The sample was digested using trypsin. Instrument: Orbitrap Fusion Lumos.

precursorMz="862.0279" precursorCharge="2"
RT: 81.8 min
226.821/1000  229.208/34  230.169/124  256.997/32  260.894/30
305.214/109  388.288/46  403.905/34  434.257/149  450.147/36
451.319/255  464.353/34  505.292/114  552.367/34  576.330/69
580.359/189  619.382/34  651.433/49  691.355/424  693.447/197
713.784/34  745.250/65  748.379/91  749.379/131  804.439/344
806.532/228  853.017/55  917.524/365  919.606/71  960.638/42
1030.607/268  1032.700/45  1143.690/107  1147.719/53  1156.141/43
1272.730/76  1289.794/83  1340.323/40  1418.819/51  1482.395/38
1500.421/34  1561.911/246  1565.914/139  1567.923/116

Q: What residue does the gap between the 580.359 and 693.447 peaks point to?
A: The gap is 113.088, which matches leucine or isoleucine (L/I), residue mass 113.084.

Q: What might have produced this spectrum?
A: [+304.2071]-EAADIILLEK[+304.2071]
Confidence: 99%

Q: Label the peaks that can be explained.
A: b4 691.355; b6 917.524; b5 804.439; b7 1030.607; y1 451.319; y4 806.532; y3 693.447; y2 580.359; b1 434.257; b2 505.292; intact tag 305.214; b8 1143.690; y9 1289.794; b9 1272.730; y5 919.606; b3 576.330; parent-18^2+ 853.017; y7 1147.719; y6 1032.700